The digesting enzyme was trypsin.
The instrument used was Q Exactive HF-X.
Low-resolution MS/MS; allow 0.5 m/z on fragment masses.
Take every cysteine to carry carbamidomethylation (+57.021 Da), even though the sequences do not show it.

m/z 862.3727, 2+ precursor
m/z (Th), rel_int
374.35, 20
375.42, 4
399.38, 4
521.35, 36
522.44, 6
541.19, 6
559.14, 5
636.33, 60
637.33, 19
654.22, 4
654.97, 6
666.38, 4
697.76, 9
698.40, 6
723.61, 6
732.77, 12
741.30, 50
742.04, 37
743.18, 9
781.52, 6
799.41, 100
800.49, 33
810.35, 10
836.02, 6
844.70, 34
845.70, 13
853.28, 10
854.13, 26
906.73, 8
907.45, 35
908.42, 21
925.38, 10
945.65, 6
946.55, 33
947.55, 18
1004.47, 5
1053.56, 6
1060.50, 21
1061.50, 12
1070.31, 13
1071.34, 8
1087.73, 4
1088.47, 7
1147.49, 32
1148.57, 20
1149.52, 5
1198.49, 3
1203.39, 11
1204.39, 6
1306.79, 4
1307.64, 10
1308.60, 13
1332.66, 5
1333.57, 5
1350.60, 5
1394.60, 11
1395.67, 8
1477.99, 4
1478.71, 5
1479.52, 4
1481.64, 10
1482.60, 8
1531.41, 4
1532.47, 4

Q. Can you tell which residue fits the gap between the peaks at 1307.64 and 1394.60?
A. Delta = 86.96; match: serine (S) (residue mass 87.03).

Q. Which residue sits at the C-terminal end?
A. It is arginine (R).

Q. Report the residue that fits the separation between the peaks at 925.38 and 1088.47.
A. A gap of 163.09 fits tyrosine (Y), residue mass 163.06.

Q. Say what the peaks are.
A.
374.35,y3
375.42,y3 isotope
521.35,y4
522.44,y4 isotope
559.14,b5-H2O
636.33,y5
637.33,y5 isotope
654.22,y10²⁺
697.76,y11²⁺
741.30,y12²⁺
781.52,y6-H2O
799.41,y6
800.49,y6 isotope
853.28,prec-H2O²⁺
907.45,b8-H2O
908.42,b8-H2O isotope
925.38,b8
946.55,y7
947.55,y7 isotope
1060.50,y8
1061.50,y8 isotope
1088.47,b9
1147.49,y9
1148.57,y9 isotope
1203.39,b10
1204.39,b10 isotope
1307.64,y10
1332.66,b11-H2O
1350.60,b11
1394.60,y11
1395.67,y11 isotope
1478.71,b12
1479.52,b12 isotope
1481.64,y12
1482.60,y12 isotope

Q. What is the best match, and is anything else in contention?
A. EISSCSNFYDFQAR
Chance of being right: 99%
Alternative assignments: nothing close